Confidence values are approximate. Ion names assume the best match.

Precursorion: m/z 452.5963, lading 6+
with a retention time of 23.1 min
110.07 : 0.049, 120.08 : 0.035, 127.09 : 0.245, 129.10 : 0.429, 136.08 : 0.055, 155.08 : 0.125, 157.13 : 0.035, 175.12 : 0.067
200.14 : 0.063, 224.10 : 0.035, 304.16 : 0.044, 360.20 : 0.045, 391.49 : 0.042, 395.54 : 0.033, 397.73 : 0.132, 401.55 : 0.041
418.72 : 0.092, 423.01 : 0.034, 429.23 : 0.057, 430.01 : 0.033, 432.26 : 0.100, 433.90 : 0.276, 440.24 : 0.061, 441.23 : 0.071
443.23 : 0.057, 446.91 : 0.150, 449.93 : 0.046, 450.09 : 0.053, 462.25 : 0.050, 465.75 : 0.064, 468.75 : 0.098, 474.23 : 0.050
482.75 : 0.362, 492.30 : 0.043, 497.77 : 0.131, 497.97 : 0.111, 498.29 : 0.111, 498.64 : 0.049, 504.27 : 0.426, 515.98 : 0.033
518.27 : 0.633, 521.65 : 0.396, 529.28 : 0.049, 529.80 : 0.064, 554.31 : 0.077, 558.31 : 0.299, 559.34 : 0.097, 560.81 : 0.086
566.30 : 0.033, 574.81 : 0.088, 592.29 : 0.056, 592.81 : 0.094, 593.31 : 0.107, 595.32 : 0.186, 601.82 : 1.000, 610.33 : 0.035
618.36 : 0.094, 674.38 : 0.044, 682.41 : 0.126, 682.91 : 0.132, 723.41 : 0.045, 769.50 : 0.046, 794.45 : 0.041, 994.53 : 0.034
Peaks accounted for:
y1 175.12
y2 304.16
y3 432.26
y4 595.32
y5 723.41
y6 794.45
y6^2 397.73
y7^2 462.25
y8 994.53
y8^2 497.77
y9^2 554.31
y10^2 618.36
y11^2 682.41
y12^3 497.97
y13^3 521.65
y14^3 559.34
b7^2 418.72
b9^2 482.75
b10^2 518.27
b11^2 574.81
b12^2 610.33
b13^2 674.38
internal AK 200.14
imm(H) 110.07
imm(Y) 136.08
y11^2 M+1 682.91
Top candidate: [Acetyl]-MHRRGVGAGAIAKKKLAEAKYKER
Match confidence: confident
Modified residues: acetylation on the N-terminus
Elemental formula: C118H204N40O31S
Calculated monoisotopic mass: 2709.5337 Da
Mass error: +0.2 ppm
Bonds covered: 16 of 23
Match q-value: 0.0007
Source protein: Vacuolar-sorting protein SNF8 (SNF8, Q96H20)
Residues: 1-24
Species: Homo sapiens
Neutral mass: 2709.534 Da
Order not fixed by the main ion series: M1-G7, A8-G9

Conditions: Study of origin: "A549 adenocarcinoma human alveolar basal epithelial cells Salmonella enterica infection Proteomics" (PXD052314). Organisms in this study: Escherichia coli and Homo sapiens. Sample details: strain: A549; material: cells. Which protease was used? None; the peptides were measured undigested. Precursors were fragmented using HCD; instrument: Orbitrap Exploris 480.